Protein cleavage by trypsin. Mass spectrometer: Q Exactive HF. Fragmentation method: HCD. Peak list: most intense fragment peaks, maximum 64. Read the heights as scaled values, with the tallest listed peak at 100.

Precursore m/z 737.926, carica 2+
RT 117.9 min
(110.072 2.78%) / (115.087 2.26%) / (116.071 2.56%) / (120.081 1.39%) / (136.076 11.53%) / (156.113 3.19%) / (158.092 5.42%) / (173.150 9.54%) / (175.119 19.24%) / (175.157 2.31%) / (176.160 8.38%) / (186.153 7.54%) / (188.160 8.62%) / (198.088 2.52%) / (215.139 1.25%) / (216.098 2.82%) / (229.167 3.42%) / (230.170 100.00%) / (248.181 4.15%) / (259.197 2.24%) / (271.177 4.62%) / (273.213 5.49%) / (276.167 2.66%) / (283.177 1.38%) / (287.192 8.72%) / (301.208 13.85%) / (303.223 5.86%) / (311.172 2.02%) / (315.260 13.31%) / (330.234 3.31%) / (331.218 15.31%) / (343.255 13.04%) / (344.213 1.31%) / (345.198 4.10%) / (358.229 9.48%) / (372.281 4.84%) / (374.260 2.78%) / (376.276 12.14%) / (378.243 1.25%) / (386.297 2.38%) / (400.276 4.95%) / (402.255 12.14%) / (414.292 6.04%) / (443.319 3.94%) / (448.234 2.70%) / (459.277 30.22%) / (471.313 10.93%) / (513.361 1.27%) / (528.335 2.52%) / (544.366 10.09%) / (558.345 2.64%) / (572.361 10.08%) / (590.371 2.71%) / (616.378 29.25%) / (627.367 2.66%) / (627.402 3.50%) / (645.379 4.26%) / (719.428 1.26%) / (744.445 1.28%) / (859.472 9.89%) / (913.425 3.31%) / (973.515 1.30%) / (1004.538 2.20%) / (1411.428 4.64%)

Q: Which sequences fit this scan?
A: [TMT6plex]-IQSSVDGGTLLR
Probability correct: 0.99

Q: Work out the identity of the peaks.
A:
158.092  y_1-NH3
175.119  y_1
198.088  internal GGT-H2O
216.098  internal GGT
230.170  whole tag
271.177  y_2-NH3
315.260  a_1
343.255  b_1
443.319  a_2
471.313  b_2
558.345  b_3
616.378  y_6
627.367  b_4-H2O
645.379  b_4
744.445  b_5
859.472  b_6
973.515  b_8
1004.538  y_10